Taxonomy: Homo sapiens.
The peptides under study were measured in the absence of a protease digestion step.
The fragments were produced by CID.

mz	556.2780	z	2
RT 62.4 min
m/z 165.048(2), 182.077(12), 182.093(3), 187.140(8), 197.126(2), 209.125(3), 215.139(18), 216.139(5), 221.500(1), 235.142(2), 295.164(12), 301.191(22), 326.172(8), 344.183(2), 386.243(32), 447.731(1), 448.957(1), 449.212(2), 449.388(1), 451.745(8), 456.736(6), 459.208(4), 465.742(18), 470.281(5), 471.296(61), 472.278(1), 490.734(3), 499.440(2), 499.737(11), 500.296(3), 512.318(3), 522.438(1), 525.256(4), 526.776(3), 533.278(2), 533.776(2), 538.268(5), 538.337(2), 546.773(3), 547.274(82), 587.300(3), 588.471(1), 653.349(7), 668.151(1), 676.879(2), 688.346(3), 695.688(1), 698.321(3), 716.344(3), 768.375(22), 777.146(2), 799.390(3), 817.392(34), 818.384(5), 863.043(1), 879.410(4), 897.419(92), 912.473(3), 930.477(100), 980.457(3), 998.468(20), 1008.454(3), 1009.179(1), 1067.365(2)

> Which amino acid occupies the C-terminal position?
Tyrosine, symbol Y.

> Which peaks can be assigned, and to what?
| m/z | ion |
|---|---|
| 295.164 | y2 |
| 525.256 | y4 |
| 653.349 | y5 |
| 768.375 | y6 |
| 897.419 | y7 |
| 449.212 | y7++ |
| 998.468 | y8 |
| 499.737 | y8++ |
| 215.139 | b2 |
| 344.183 | b3 |
| 459.208 | b4 |
| 587.300 | b5 |
| 688.346 | b6 |
| 817.392 | b7 |
| 930.477 | b8 |
| 465.742 | b8++ |
| 879.410 | y7-H2O |
| 980.457 | y8-H2O |
| 490.734 | y8-H2O++ |
| 197.126 | b2-H2O |
| 326.172 | b3-H2O |
| 912.473 | b8-H2O |
| 456.736 | b8-H2O++ |
| 547.274 | precursor-H2O++ |
| 472.278 | internal-KTEL |

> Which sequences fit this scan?
ITEDKTELY (secure)

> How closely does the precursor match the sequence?
The theoretical value, m/z 556.2795, yields a relative error of -2.7 ppm.

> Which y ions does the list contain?
y2, y4, y5, y6, y7 and y8.

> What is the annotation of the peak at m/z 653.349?
That's y5 at m/z 653.349, in other words the last 5 residues (KTELY), charge 1+.